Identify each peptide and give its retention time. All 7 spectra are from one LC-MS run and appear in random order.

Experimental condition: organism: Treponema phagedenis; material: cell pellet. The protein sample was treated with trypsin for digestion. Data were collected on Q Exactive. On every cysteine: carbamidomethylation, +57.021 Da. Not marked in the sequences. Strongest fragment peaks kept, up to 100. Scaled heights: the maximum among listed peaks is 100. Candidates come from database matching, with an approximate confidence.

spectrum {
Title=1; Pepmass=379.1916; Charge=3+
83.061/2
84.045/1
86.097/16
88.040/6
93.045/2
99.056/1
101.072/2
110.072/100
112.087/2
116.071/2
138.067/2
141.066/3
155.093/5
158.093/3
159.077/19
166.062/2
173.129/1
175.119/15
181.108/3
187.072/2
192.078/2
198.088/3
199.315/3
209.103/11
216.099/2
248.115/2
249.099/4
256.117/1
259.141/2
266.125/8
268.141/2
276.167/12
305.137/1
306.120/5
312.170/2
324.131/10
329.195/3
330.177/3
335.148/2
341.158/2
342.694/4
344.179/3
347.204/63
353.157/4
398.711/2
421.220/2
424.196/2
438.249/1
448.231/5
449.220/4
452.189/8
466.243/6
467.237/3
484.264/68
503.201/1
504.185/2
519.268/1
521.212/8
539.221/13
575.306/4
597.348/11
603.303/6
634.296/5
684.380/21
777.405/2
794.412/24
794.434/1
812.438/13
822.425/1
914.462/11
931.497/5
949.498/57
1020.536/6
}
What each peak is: {"immonium Q-NH3": 84.05, "immonium L/I": 86.10, "a1": 88.04, "immonium Q": 101.07, "immonium H": 110.07, "immonium R-NH3": 112.09, "y1-NH3": 158.09, "a2": 159.08, "y1": 175.12, "int. AH-CO": 181.11, "b2": 187.07, "int. QS-H2O": 198.09, "int. AH": 209.10, "int. QS": 216.10, "y2-NH3": 259.14, "int. HQ": 266.13, "y2": 276.17, "b3-H2O": 306.12, "b3": 324.13, "y3-H2O": 329.20, "y3-NH3": 330.18, "int. HQS-H2O": 335.15, "y6^2+": 342.69, "y3": 347.20, "int. HQS": 353.16, "a4": 424.20, "b4": 452.19, "int. HQSL": 466.24, "y4-NH3": 467.24, "y4": 484.26, "b5-H2O": 521.21, "b5": 539.22, "y5": 597.35, "b6-H2O": 634.30, "y6": 684.38, "y7-H2O": 794.43, "y7": 812.44, "y8": 949.50, "y9": 1020.54}
Sequence: DAHQSLHATR
Assignment confidence: very high
Also possible: -
Recorded at 13.7 min

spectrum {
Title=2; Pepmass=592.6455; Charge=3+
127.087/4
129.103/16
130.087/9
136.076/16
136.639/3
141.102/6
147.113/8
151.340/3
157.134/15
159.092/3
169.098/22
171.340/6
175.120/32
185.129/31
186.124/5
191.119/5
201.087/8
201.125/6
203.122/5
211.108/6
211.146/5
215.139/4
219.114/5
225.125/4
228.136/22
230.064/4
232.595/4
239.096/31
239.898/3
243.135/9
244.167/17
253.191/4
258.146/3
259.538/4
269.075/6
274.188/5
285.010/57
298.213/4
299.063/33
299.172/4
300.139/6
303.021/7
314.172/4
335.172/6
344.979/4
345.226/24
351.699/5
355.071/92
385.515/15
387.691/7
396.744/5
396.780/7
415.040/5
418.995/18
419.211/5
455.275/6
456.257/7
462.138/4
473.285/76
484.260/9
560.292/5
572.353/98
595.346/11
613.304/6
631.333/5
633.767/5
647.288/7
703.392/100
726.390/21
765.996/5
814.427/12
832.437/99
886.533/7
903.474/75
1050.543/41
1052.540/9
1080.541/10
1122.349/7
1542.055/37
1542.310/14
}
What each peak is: {"int. PA-CO": 141.10, "a2": 157.13, "int. PA": 169.10, "y1": 175.12, "b2": 185.13, "int. FA-CO": 191.12, "int. AE": 201.09, "int. LE-CO": 215.14, "int. FA": 219.11, "int. LE-H2O": 225.13, "int. VQ": 228.14, "int. LE": 243.14, "y2": 274.19, "b3": 298.21, "int. VQA": 299.17, "int. PAM": 300.14, "int. ALE": 314.17, "y3": 345.23, "y4-H2O": 455.28, "y4-NH3": 456.26, "y4": 473.29, "y5": 572.35, "b6": 595.35, "int. PAMFAE": 647.29, "y6": 703.39, "b7": 726.39, "y7-H2O": 814.43, "y7": 832.44, "y8": 903.47, "y9": 1050.54}
Sequence: IALEPAMFAEMVQAVR
Assignment confidence: very high
Also possible: -
Recorded at 79.0 min

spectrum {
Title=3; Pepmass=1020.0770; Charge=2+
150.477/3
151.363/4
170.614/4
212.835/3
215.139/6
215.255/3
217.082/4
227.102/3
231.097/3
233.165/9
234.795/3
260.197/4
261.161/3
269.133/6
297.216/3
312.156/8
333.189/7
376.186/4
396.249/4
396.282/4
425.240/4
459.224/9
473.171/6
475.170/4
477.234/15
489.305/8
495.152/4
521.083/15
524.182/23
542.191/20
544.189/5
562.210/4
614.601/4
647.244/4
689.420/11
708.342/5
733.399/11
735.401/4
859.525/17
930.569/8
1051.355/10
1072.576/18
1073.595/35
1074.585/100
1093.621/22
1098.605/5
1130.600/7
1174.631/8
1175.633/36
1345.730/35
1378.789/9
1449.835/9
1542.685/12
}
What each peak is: {"a2": 233.17, "y2": 260.20, "b2": 261.16, "b3": 376.19, "b4-H2O": 459.22, "b4": 477.23, "y4": 489.31, "y6": 689.42, "y8": 859.53, "y9": 930.57, "y10": 1093.62, "y13": 1378.79, "y14": 1449.84}
Sequence: FIDTIATAIYAGLSITQLK
Assignment confidence: very high
Also possible: -
Recorded at 95.4 min

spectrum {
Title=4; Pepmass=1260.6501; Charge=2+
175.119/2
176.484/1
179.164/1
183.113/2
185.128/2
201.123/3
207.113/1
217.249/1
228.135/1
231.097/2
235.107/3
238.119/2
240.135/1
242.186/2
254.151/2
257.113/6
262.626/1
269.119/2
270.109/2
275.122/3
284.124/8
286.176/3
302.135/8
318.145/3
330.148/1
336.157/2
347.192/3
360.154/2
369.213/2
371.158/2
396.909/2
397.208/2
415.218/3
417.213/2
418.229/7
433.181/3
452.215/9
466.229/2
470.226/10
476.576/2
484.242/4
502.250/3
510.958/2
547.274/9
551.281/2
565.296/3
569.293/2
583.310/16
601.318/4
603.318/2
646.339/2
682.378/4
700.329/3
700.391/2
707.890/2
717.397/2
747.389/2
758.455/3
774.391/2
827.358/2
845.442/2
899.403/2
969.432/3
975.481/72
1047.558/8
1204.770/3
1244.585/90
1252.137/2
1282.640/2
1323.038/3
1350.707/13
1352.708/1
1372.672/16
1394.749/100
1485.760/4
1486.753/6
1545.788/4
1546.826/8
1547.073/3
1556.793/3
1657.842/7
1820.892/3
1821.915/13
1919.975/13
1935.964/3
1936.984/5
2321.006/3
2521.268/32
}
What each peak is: {"int. LS-H2O": 183.11, "int. AL": 185.13, "int. LS": 201.12, "b2": 231.10, "int. LK": 242.19, "int. PGD": 270.11, "b3-H2O": 284.12, "int. TAL": 286.18, "b3": 302.14, "int. YTA-H2O": 318.15, "int. PMT": 330.15, "int. YTA": 336.16, "y3": 347.19, "b4-H2O": 397.21, "b4": 415.22, "y4": 418.23, "b5-H2O": 484.24, "b5": 502.25, "y5": 547.27, "b6-H2O": 583.31, "b6": 601.32, "y6": 646.34, "b7-H2O": 682.38, "b7": 700.39, "y7": 747.39, "b8-H2O": 845.44, "y9": 975.48, "y12": 1244.59, "p-NH3^2+": 1252.14, "y13": 1372.67, "y14": 1485.76, "y14 isotope": 1486.75, "y15": 1556.79, "y16": 1657.84, "y17": 1820.89, "y18": 1919.98}
Sequence: ETALSVVYTALKPGDPMTVEAAEK
Assignment confidence: very high
Also possible: -
Recorded at 64.6 min

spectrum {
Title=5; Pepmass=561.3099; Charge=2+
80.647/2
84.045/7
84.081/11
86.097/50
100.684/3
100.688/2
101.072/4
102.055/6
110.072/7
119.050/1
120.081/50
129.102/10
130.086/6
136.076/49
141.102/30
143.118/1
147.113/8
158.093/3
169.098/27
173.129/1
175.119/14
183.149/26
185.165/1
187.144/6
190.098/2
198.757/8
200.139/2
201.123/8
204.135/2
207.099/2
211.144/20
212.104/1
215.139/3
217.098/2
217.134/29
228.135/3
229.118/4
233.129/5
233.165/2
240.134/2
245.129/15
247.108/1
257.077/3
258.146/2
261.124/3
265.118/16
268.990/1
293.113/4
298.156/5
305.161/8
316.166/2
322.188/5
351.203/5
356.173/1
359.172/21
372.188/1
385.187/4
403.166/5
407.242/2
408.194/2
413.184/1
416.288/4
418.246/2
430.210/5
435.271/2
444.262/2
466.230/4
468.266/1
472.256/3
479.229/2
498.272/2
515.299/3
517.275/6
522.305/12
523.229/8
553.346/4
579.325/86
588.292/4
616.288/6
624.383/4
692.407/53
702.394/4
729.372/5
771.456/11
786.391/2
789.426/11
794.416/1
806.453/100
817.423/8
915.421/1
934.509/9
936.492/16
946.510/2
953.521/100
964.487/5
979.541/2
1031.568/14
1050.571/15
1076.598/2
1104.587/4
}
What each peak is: {"immonium L/I": 86.10, "immonium F": 120.08, "a2": 141.10, "y1-NH3": 158.09, "b2": 169.10, "int. SI-CO": 173.13, "y1": 175.12, "int. NL-CO": 200.14, "int. SI": 201.12, "int. PF-CO": 217.13, "int. NL": 228.14, "int. LGS-H2O": 240.13, "int. PF": 245.13, "int. LGS": 258.15, "b3-H2O": 298.16, "y2-NH3": 305.16, "b3": 316.17, "y2": 322.19, "int. PFN": 359.17, "int. NLGS": 372.19, "b4-NH3": 413.18, "y3-NH3": 418.25, "b4": 430.21, "y3": 435.27, "int. PFNL": 472.26, "y9-NH3^2+": 517.28, "y4": 522.31, "y5": 579.33, "y6": 692.41, "y7-NH3": 789.43, "y7": 806.45, "y8-NH3": 936.49, "y8": 953.52, "y9": 1050.57}
Sequence: APFNLGSIFR
Assignment confidence: very high
Also possible: -
Likely co-fragmented peptide: YEPLFPYFAHLGVK, charge 3, m/z 560.97; its peaks: y1 147.11, b2 293.11, y4 416.29, y5 553.35, y6 624.38, y7 771.46, y8 934.51, y9 1031.57
Recorded at 66.6 min

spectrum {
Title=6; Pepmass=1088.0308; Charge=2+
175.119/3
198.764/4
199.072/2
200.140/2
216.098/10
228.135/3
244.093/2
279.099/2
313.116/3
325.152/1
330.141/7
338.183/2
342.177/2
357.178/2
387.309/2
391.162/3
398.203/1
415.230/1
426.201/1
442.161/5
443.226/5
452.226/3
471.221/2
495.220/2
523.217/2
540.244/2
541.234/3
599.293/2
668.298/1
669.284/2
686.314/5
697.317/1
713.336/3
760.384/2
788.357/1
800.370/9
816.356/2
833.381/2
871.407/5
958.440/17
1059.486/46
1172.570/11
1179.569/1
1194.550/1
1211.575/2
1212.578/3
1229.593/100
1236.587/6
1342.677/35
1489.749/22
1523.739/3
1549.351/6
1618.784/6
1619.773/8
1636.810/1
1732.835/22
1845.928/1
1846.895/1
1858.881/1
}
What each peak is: {"y1": 175.12, "b2-NH3": 199.07, "int. NL-CO": 200.14, "b2": 216.10, "int. NL": 228.14, "int. NE": 244.09, "b3-NH3": 313.12, "b3": 330.14, "y2": 338.18, "int. NLN": 342.18, "int. LNE": 357.18, "int. NEF": 391.16, "a4": 415.23, "b4-NH3": 426.20, "b4": 443.23, "y3": 452.23, "int. NLNE": 471.22, "b5-NH3": 540.24, "y4": 599.29, "b6-H2O": 668.30, "b6-NH3": 669.28, "b6": 686.31, "y5": 713.34, "y6": 800.37, "b7-NH3": 816.36, "b7": 833.38, "y7": 871.41, "y8": 958.44, "y9": 1059.49, "y10": 1172.57, "y11-H2O": 1211.58, "y11-H2O isotope": 1212.58, "y11": 1229.59, "y12": 1342.68, "y13": 1489.75, "y14": 1618.78, "y14 isotope": 1619.77, "y15": 1732.84, "y16": 1845.93}
Sequence: SQNLNEFIGITSASNFNYR
Assignment confidence: very high
Also possible: -
Recorded at 64.1 min

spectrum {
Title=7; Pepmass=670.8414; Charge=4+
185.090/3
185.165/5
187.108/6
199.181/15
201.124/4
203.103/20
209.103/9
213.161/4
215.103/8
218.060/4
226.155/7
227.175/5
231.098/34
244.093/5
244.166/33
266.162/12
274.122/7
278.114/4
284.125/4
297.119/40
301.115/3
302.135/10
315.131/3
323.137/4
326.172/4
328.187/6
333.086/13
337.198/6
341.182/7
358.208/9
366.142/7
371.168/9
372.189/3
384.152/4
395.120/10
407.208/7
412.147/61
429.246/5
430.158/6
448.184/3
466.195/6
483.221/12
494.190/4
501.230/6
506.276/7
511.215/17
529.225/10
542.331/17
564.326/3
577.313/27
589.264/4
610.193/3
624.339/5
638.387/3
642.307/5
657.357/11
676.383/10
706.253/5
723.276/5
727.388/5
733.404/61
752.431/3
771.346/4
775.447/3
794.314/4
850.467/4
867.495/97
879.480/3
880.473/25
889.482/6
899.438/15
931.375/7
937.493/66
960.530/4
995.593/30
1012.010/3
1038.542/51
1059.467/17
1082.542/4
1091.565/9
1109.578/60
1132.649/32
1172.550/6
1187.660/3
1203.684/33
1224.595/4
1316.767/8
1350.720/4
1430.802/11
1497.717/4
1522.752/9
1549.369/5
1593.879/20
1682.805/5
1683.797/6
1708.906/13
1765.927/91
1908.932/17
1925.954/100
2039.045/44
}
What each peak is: {"int. VI-CO": 185.17, "int. DV-CO": 187.11, "int. IL-CO": 199.18, "int. AH": 209.10, "int. VI": 213.16, "int. DV": 215.10, "int. CG": 218.06, "y2-H2O": 226.16, "int. IL": 227.18, "int. QD": 244.09, "y2": 244.17, "int. HK": 266.16, "int. LC": 274.12, "int. YN": 278.11, "b3-H2O": 297.12, "int. GQD": 301.12, "b3": 315.13, "int. PID": 326.17, "int. DVI": 328.19, "int. CGD": 333.09, "int. AHK": 337.20, "y3-NH3": 341.18, "y3": 358.21, "b4-H2O": 412.15, "y4": 429.25, "b4": 430.16, "a5": 501.23, "b5-H2O": 511.22, "b5": 529.23, "y5": 542.33, "int. PIDLAN": 624.34, "b6": 642.31, "y6": 657.36, "y7-H2O": 752.43, "y8-NH3": 850.47, "y8": 867.50, "y9": 995.59, "y10": 1132.65, "y11": 1203.68, "y12": 1316.77, "y13": 1430.80, "y14": 1593.88, "y15": 1708.91, "y16": 1765.93, "y17-NH3": 1908.93, "y17": 1925.95, "y18": 2039.05}
Sequence: EGQDVILCGDYNIAHKPIDLANPK
Assignment confidence: very high
Also possible: -
Likely co-fragmented peptide: TEATGFGVAVTMR, charge 2, m/z 670.34; its peaks: b2 231.10, b3 302.14, y3 407.21, y4 506.28, y5 577.31, y6 676.38, y7 733.40, y8 880.47, y9 937.49, y10 1038.54, y11 1109.58
Recorded at 51.2 min